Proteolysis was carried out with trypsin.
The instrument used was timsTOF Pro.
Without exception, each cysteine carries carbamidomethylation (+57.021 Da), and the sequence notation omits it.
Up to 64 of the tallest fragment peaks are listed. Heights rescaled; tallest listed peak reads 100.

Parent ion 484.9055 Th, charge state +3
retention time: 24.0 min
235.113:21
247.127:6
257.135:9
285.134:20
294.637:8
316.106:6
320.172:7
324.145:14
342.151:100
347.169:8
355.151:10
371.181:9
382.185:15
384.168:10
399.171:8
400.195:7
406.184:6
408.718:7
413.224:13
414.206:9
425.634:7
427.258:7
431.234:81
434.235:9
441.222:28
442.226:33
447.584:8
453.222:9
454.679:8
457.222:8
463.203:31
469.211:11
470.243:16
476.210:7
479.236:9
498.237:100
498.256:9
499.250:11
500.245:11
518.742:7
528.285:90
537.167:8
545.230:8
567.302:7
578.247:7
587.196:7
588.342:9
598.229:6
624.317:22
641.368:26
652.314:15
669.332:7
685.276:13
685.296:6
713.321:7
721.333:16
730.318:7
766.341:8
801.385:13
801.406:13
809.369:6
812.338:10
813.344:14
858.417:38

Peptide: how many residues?
The peptide is 13 residues long.

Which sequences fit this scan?
GHFVGPGCLPHFK (prob. 99%)

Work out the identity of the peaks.
342.151 = b3; 498.237 = b5; 528.285 = y4; 431.234 = y3; 858.417 = y7; 441.222 = b4; 641.368 = y5; 624.317 = a7; 470.243 = a5; 652.314 = b7; 413.224 = y3-H2O; 812.338 = b8; 414.206 = y3-NH3

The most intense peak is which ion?
The peak at m/z 342.151 is b3: the first 3 residues (GHF), charge 1+.

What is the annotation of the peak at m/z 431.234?
At m/z 431.234: y3, corresponding to the last 3 residues (HFK), charge 1+.

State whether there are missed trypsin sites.
Zero missed sites.